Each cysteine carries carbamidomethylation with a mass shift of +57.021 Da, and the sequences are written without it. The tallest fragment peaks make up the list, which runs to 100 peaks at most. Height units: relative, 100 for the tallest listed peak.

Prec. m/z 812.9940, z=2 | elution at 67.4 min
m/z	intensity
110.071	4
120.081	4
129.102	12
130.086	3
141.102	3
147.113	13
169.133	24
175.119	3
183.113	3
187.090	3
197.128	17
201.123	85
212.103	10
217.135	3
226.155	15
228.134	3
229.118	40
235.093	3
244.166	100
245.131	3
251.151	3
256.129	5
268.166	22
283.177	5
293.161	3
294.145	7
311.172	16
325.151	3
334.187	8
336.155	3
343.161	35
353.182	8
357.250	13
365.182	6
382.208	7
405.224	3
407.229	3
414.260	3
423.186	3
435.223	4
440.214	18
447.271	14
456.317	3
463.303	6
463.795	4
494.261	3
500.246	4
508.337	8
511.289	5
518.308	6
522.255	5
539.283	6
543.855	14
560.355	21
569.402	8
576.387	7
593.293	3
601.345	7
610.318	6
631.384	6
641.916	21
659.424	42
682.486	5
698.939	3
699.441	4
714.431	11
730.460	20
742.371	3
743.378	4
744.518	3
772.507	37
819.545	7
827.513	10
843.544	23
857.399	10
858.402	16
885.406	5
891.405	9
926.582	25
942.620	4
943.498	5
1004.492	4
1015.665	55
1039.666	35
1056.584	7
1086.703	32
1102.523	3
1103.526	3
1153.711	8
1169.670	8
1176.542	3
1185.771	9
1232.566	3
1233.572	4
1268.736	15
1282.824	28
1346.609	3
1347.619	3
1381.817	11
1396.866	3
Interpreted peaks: 147.11: y1, 244.17: y2, 357.25: y3, 456.32: y4, 569.40: y5, 682.49: y6, 819.55: y7, 1015.67: y9, 508.34: y9(2+), 1086.70: y10, 543.86: y10(2+), 1185.77: y11, 1282.82: y12, 641.92: y12(2+), 1396.87: y13, 698.94: y13(2+), 229.12: b2, 343.16: b3, 440.21: b4, 539.28: b5, 610.32: b6, 943.50: b9, 1056.58: b10, 1169.67: b11, 1268.74: b12, 1381.82: b13, 129.10: y1-H2O, 130.09: y1-NH3, 226.16: y2-H2O, 325.15: b3-H2O, 423.19: b4-NH3, 522.26: b5-NH3, 593.29: b6-NH3, 201.12: a2, 511.29: a5, 169.13: int. PV-CO, 197.13: int. PV, 212.10: int. NP, 228.13: int. IN, 251.15: int. HL, 268.17: int. PVA, 311.17: int. NPV, 334.19: int. PVH, 382.21: int. NPVA, 405.22: int. APVH, 447.27: int. PVHL, 463.30: int. VHLL, 560.36: int. PVHLL, 601.35: int. PVAPVH, 659.42: int. PVHLLV, 110.07: Imm-H, 699.44: y13(2+) 13C
Sequence: DINPVAPVHLLVIPK
Conf.: 0.65
Could also be: DINPVAPVHILVIPK, 0.30
These differ only by I and L, which have the same mass.
Measured neutral mass: 1623.973 Da

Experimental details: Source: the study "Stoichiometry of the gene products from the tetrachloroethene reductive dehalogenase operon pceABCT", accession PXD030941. Material from Dehalobacter restrictus was analysed. Digestion was done with trypsin. Setup: Orbitrap Exploris 480, HCD.